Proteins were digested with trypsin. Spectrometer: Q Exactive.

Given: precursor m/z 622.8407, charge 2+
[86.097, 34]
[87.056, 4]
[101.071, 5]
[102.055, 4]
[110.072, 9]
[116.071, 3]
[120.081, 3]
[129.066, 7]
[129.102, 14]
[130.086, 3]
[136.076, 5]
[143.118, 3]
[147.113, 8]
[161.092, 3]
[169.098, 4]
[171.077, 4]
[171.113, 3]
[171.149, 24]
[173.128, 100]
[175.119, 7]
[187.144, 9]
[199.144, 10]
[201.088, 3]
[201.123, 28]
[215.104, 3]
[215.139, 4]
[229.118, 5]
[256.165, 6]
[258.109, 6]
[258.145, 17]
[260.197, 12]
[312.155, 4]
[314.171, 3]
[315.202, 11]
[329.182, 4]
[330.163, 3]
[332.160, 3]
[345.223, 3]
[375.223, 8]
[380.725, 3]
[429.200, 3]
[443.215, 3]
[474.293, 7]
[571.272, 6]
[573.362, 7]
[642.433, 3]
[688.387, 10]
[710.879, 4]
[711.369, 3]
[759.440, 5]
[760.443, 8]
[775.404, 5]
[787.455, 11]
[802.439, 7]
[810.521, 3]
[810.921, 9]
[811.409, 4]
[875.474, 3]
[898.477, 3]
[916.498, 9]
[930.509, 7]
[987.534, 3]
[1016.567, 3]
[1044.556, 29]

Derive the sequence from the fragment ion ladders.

The precursor ion at m/z 622.8407 carries charge 2+, so its neutral mass is 1243.667 Da.

Beginning at water plus a proton (19.018), read the y ions from the C-terminus:
y1 147.113: +128.095 = K
y2 260.197: +113.084 = L/I
y3 375.223: +115.026 = D
y4 474.293: +99.070 = V
y5 573.362: +99.069 = V
y6 688.387: +115.025 = D
y7 787.455: +99.068 = V
y8 916.498: +129.043 = E
y9 987.534: +71.036 = A
y10 1044.556: +57.022 = G
Between the last y ion and the whole peptide (MH+): 200.12 = maybe L/I + S, or T + V; order not shown

Reading from the N-terminal end, the b series starts at a proton (1.007):
b2 201.123: +200.116 = maybe L/I + S, or T + V; order not shown
b3 258.145: +57.022 = G
b4 329.182: +71.037 = A

These singly charged ions give only part of the sequence: [200.116]GAEVDVVDLK. L is written for L/I.

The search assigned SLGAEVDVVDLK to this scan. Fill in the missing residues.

SL accounts for the 200.116 gap (calc. 200.116).
The peptide's calculated mass is 1243.666 Da.

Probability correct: 0.99
Fragment ions: a2 173.128 | immonium L/I 86.097 | y10 1044.556 | b2 201.123 | int. VV-CO 171.149 | b3 258.145 | y1-H2O 129.102 | y2 260.197 | y7 787.455 | int. VV 199.144 | y6 688.387 | y8 916.498 | y3 375.223 | y1 147.113 | y5 573.362 | int. GA 129.066 | y4 474.293 | int. GAE 258.109 | int. GA-CO 101.071 | int. EV 229.118 | immonium E 102.055 | b4 329.182 | y9 987.534 | int. LG-CO 143.118 | int. VDV 314.171 | int. LG 171.113 | y1-NH3 130.086 | int. VD 215.104 | int. DVVD 429.200 | int. AE 201.088 | int. EVDV 443.215